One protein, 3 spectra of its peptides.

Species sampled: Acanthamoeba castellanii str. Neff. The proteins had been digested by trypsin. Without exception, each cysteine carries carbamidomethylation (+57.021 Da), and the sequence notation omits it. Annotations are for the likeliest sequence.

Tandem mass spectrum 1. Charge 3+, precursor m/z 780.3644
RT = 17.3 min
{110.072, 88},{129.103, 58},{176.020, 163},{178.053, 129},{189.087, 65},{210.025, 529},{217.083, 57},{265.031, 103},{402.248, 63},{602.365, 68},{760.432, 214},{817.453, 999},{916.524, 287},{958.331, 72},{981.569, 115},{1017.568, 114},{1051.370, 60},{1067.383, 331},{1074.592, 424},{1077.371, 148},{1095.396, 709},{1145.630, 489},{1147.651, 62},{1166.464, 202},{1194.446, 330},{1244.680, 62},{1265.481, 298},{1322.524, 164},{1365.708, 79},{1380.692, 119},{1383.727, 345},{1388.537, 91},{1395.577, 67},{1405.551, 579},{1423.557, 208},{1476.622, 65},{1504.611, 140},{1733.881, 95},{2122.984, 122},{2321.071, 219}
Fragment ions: 402.248 [y4], 602.365 [y6], 760.432 [y8], 817.453 [y9], 916.524 [y10], 1017.568 [y11], 1074.592 [y12], 1145.630 [y13], 1244.680 [y14], 1733.881 [y19], 2122.984 [y22], 217.083 [b2], 958.331 [b9], 1095.396 [b10], 1194.446 [b11], 1265.481 [b12], 1322.524 [b13], 1423.557 [b14], 1077.371 [b10-H2O], 1405.551 [b14-H2O], 1504.611 [b15-H2O], 189.087 [a2], 1166.464 [a11], 1395.577 [a14], 110.072 [Imm-H]
Best match: DTDCNGHGTHVAGTVGGTTVGVAR, secure

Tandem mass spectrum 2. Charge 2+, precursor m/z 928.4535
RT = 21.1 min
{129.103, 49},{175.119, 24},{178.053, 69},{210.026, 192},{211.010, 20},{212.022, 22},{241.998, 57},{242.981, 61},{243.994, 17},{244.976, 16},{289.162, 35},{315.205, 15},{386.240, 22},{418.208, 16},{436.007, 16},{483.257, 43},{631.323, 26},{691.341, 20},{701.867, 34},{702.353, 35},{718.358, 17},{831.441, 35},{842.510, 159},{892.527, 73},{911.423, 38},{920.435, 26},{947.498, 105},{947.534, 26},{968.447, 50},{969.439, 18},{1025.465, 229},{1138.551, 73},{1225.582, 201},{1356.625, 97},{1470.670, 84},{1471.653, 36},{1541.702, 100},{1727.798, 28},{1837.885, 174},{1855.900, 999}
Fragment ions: 175.119 [y1], 289.162 [y2], 418.208 [y3], 691.341 [y6], 911.423 [y8], 968.447 [y9], 1025.465 [y10], 1138.551 [y11], 1225.582 [y12], 1356.625 [y13], 1470.670 [y14], 1541.702 [y15], 1727.798 [y17], 315.205 [b3], 386.240 [b4], 631.323 [b6], 718.358 [b7], 831.441 [b8], 483.257 [b5-NH3], 1855.900 [p]
Best match: KSVANMSLGGGYSSVENR, secure

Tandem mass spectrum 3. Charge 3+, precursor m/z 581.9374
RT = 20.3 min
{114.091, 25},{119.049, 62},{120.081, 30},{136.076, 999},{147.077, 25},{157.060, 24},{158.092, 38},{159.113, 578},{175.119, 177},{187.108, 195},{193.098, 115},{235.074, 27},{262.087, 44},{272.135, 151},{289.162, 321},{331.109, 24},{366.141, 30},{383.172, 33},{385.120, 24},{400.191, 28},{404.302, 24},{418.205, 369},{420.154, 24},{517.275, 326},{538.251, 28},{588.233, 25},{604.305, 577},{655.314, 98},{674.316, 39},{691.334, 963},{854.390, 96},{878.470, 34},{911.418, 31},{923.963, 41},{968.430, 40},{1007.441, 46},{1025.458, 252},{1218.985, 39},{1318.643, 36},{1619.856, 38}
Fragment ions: 175.119 [y1], 289.162 [y2], 418.205 [y3], 517.275 [y4], 604.305 [y5], 691.334 [y6], 854.390 [y7], 911.418 [y8], 968.430 [y9], 1025.458 [y10], 187.108 [b2], 158.092 [y1-NH3], 272.135 [y2-NH3], 400.191 [y3-H2O], 674.316 [y6-NH3], 1007.441 [y10-H2O], 159.113 [a2], 235.074 [int M[Oxidation]S], 262.087 [int NM[Oxidation]], 420.154 [int ANM[Oxidation]S], 136.076 [Imm-Y]
Best match: SVANM[Oxidation]SLGGGYSSVENR, secure

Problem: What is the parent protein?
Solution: Peptidase S8 and S53 subtilisin kexin sedolisin, putative (ACA1_223330, L8GSQ9).

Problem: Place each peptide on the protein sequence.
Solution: DTDCNGHGTHVAGTVGGTTVGVAR (195-218), KSVANMSLGGGYSSVENR (256-273), SVANMSLGGGYSSVENR (257-273).

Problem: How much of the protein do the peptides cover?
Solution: Of 423 residues, they cover 42 (10%).